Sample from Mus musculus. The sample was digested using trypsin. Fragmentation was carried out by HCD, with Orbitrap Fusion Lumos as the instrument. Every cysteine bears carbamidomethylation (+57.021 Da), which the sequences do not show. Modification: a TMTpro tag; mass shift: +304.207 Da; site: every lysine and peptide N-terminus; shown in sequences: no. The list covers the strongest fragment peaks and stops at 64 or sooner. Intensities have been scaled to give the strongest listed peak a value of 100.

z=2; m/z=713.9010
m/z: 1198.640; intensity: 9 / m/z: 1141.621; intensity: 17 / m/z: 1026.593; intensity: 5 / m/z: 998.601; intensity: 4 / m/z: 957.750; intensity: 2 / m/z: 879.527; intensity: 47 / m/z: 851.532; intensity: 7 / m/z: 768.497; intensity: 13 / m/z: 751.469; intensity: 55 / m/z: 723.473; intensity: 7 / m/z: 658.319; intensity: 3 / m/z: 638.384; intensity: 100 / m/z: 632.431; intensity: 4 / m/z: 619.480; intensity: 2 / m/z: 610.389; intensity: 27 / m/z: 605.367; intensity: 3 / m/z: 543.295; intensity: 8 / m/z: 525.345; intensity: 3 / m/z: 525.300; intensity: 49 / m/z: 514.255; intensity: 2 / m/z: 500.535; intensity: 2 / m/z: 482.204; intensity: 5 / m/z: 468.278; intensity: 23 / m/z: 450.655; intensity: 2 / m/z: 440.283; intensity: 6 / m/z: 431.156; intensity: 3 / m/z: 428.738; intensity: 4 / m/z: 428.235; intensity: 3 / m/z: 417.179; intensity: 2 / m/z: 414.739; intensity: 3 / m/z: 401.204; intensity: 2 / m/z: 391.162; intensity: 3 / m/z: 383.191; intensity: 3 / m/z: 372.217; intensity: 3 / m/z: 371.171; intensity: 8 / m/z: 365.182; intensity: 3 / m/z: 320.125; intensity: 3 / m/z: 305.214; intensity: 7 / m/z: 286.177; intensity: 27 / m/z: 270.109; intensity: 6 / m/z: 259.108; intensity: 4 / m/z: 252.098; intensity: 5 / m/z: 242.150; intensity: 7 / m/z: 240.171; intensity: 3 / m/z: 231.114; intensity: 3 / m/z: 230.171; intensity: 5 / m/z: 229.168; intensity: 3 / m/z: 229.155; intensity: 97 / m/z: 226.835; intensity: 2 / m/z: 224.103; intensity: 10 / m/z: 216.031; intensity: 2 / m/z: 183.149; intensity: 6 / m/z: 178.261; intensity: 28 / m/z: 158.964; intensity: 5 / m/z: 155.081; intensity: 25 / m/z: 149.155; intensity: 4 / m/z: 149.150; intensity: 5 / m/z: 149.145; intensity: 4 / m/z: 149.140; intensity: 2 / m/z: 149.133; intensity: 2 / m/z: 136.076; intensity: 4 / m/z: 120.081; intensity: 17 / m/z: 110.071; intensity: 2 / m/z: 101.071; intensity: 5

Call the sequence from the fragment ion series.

The precursor appears at m/z 713.9010 with charge 2+; its neutral mass is 1425.787 Da.

The y-ion series, read from the C-terminus, with a start of 19.018 (water plus a proton):
y2 229.155: +210.137 = a gap (could be L/I + P, in either order)
y3 286.177: +57.022 = G
y4 401.204: +115.027 = D
Between the last y ion and the whole peptide (MH+): 1025.59 = an unread stretch

Starting from a proton (1.007), the b series reads from the N-terminus:
b1 468.278: +467.271 = Y with the terminal +304.21
b2 525.300: +57.022 = G
b3 638.384: +113.084 = L/I
b4 751.469: +113.085 = L/I
b5 879.527: +128.058 = Q
b6 1026.593: +147.066 = F
b7 1141.621: +115.028 = D
b8 1198.640: +57.019 = G
Beyond the last b ion, up to the whole peptide (MH+, less water): 210.14 = a gap (could be L/I + P, in either order)

What the steps support is YGLLQFDG<gap 210.137>; they leave the rest open. Each L may be isoleucine.

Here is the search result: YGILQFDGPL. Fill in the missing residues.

Gap 210.137 -> PL (210.137)
The whole peptide comes to 1425.783 Da, against 1425.787 measured.

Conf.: 99%
Peaks accounted for: b3 at 638.384; y2 at 229.155; b4 at 751.469; b2 at 525.300; b5 at 879.527; a3 at 610.389; y3 at 286.177; int. GP at 155.081; b1 at 468.278; imm. F at 120.081; b7 at 1141.621; b8 at 1198.640; a5 at 851.532; a4 at 723.473; int. LQ at 242.150; whole tag at 305.214; int. DGP at 270.109; a1 at 440.283; b6 at 1026.593; imm. Q at 101.071; imm. Y at 136.076; a6 at 998.601; y6-H2O at 658.319; int. FDG at 320.125; y4-H2O at 383.191; int. QFD at 391.162; int. FDGP at 417.179; y4 at 401.204